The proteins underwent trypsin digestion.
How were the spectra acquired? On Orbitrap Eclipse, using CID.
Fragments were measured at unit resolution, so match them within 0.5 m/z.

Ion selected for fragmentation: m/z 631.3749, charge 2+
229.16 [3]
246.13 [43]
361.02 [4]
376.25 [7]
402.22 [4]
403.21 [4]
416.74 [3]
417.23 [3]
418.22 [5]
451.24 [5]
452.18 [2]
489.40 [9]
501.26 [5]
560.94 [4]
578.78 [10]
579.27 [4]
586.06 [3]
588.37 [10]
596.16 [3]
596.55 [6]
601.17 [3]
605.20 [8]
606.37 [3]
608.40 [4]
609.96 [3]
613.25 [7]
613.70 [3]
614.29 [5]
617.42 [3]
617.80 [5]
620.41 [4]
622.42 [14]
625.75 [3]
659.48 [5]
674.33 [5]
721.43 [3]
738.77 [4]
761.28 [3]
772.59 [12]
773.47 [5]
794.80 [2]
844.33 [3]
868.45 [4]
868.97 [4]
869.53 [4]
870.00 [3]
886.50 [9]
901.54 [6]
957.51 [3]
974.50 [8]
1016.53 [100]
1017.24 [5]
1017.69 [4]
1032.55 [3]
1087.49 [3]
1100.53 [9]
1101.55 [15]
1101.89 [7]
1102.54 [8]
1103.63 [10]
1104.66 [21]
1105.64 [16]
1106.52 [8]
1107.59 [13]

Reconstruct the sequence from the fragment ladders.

Neutral mass 1260.735 Da (precursor m/z 631.3749, 2+).

The y series goes from the C-terminus, and its starting value is water plus a proton (19.018):
y2 246.13: +227.11 = a gap that fits A + R, or L/I + N, or Q + V (order open)
y 674.33: +428.20 = a gap of unknown composition
y 886.50: +212.17 = a gap that fits D + P, or L/I + V (order open)
Step from the final y ion to the whole peptide (MH+): 375.24 = A with the terminal +304.21

b series read N-terminus first; origin at a proton (1.007):
b1 376.25: +375.24 = A with the terminal +304.21
b2 489.40: +113.15 = L/I
b3 588.37: +98.97 = V
b4 659.48: +71.11 = A
b5 772.59: +113.11 = L/I
b6 901.54: +128.95 = E
b7 1016.53: +114.99 = D
Beyond the last b ion, up to the whole peptide (MH+, less water): 227.20 = a gap that fits A + R, or L/I + N, or Q + V (order open)

So far the sequence reads (tmtpro)-ALVALED[227.11 Da], with masses in place of the unread parts. Read L as L or I.

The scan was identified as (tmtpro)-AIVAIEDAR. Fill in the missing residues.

227.11: AR, 227.138 by calculation
Calculated mass 1260.736 Da; observed 1260.735 Da.

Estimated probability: 99%
Peak annotations: 229.16 is y2-NH3 | 246.13 is y2 | 376.25 is b1 | 489.40 is b2 | 588.37 is b3 | 622.42 is prec-H2O^2 | 659.48 is b4 | 674.33 is y6 | 772.59 is b5 | 868.45 is y8-H2O | 869.53 is y8-NH3 | 886.50 is y8 | 901.54 is b6 | 1016.53 is b7